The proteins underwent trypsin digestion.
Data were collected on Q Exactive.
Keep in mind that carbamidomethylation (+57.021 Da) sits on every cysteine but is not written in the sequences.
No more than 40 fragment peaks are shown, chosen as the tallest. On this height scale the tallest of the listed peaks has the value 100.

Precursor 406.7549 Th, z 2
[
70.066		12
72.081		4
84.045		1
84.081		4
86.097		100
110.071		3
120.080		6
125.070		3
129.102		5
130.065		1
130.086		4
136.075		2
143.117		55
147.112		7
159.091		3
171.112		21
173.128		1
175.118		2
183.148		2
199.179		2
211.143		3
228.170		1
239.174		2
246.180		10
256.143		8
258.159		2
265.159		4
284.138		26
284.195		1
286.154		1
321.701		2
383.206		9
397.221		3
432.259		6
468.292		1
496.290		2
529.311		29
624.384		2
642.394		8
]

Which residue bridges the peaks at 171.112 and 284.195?
The gap equals 113.083 and corresponds to leucine or isoleucine (L/I), which has a residue mass of 113.084.

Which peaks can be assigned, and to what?
70.066 → imm P
72.081 → imm V
84.081 → imm K-NH3
86.097 → imm L/I
129.102 → y1-H2O
130.086 → y1-NH3
143.117 → a2
147.112 → y1
159.091 → imm W
171.112 → b2
183.148 → int(LP-CO)
211.143 → int(LP)
228.170 → y2-H2O
246.180 → y2
256.143 → int(PW-CO)
258.159 → int(WV-CO)
265.159 → y4^2
284.138 → int(PW)
284.195 → b3
286.154 → int(WV)
321.701 → y5^2
383.206 → int(PWV)
397.221 → int(LPW)
432.259 → y3
496.290 → int(LPWV)
529.311 → y4
642.394 → y5

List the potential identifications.
GLLPWVK, 90%

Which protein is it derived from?
Prolyl endopeptidase (LOC115579481, A0A671VTG7), residues 325 to 331; the same sequence is also encoded elsewhere (other genes: 1).